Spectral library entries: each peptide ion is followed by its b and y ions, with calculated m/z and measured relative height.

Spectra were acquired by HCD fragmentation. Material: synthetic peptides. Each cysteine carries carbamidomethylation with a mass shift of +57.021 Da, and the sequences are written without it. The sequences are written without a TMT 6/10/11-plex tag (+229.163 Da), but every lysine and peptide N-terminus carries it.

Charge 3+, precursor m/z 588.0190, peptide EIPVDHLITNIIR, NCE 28
175.119(8) y1
460.756(100) b6(2+)
472.297(12) b2
490.306(25) y8(2+)
515.330(4) y4
517.298(54) b7(2+)
547.819(4) y9(2+)
573.840(21) b8(2+)
616.378(33) y5
668.418(8) b4
681.385(4) b10(2+)
729.462(58) y6
737.927(4) b11(2+)
783.445(38) b5
842.546(25) y7

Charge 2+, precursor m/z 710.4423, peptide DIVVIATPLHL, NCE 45
269.161(55) y2
345.197(56) b1
382.245(2) y3
458.281(58) b2
479.298(3) y4
557.350(96) b3
656.418(100) b4
769.502(28) b5
840.539(15) b6
941.587(3) b7

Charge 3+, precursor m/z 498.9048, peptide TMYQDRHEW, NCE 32
205.097(30) y1
314.154(5) y4(2+)
331.218(26) b1
462.258(70) b2
512.758(100) b6(2+)
581.287(93) b7(2+)
625.322(29) b3
627.300(11) y4
645.809(72) b8(2+)
742.327(25) y5
753.380(9) b4
868.407(33) b5
870.385(24) y6
1024.508(11) b6
1033.449(6) y7

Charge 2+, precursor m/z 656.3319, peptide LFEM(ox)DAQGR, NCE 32
175.119(19) y1
216.122(2) y4(2+)
232.140(5) y2
343.254(35) b1
360.199(3) y3
431.236(100) y4
490.323(15) b2
546.263(8) y5
619.365(24) b3
693.298(3) y6
766.401(2) b4
822.341(2) y7
881.428(16) b5
952.465(5) b6
969.409(7) y8
1080.523(2) b7
1137.545(2) b8

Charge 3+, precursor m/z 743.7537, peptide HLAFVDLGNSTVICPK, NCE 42
237.168(5) y2(2+)
240.660(4) b2(2+)
276.179(11) b3(2+)
317.183(2) y3(2+)
349.713(17) b4(2+)
367.229(27) b1
376.276(36) y1
399.247(5) b5(2+)
456.761(64) b6(2+)
473.328(100) y2
480.313(23) b2
513.303(4) b7(2+)
541.813(8) b8(2+)
551.350(40) b3
598.835(2) b9(2+)
633.359(27) y3
642.351(1) b10(2+)
698.419(28) b4
746.443(15) y4
797.487(11) b5
845.512(3) y5
912.514(28) b6
946.559(2) y6
1025.598(4) b7
1082.620(4) b8
1196.662(2) b9

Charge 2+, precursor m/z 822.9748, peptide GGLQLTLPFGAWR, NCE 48
175.119(49) y1
287.192(23) b1
344.213(47) b2
361.198(10) y2
432.235(4) y3
457.297(57) b3
489.257(9) y4
585.356(100) b4
636.325(3) y5
698.440(35) b5
733.378(19) y6
799.488(29) b6
846.462(5) y7
912.572(8) b7
947.510(8) y8
1060.594(3) y9

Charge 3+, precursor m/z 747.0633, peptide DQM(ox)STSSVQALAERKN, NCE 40
133.061(3) y1
323.714(24) y3(2+)
345.197(100) b1
388.235(21) y4(2+)
423.753(4) y5(2+)
473.256(44) b2
480.295(4) y6(2+)
490.319(23) y2
515.814(8) y7(2+)
579.843(7) y8(2+)
620.291(8) b3
629.377(22) y9(2+)
646.420(9) y3
672.893(11) y10(2+)
707.323(4) b4
716.409(28) y11(2+)
766.933(23) y12(2+)
775.462(4) y4
808.371(5) b5
810.449(16) y13(2+)
846.500(13) y5
895.403(3) b6
959.584(7) y6
982.435(6) b7
1030.621(11) y7
1158.679(8) y8
1257.748(3) y9
1344.780(3) y10
1431.812(4) y11